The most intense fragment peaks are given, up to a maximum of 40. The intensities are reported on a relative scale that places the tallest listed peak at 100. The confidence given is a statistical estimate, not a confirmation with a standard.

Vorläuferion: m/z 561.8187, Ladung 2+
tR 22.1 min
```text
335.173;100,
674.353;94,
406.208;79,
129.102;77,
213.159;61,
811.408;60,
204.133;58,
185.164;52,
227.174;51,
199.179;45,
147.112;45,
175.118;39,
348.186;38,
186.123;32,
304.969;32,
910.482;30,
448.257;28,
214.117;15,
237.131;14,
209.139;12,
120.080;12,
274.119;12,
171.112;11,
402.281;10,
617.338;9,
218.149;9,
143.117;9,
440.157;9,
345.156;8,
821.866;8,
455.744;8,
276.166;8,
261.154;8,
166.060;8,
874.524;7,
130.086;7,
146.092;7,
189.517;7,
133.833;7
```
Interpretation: VLVHGNAGISR - very high, 99%
Theoretical neutral mass: 1121.6305 Da; Precursor error: -6.8 ppm; Intensity explained: 38%; Bond coverage: 5 of 10; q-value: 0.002; Measured neutral mass: 1121.623 Da; Residues whose order the peaks leave open: V1-L2, N6-S10
Assigned peaks:
ion	m/z
y1	175.118
a2	185.164
b2	213.159
y8(2+)	406.208
y9(2+)	455.744
y6	617.338
y7	674.353
y8	811.408
y9	910.482

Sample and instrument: The sample analysed here came from Mus musculus. Conditions of this sample: material: male germ cells; fraction: fraction 5. Peptides were produced with trypsin as the protease. Instrument: Q Exactive HF, HCD.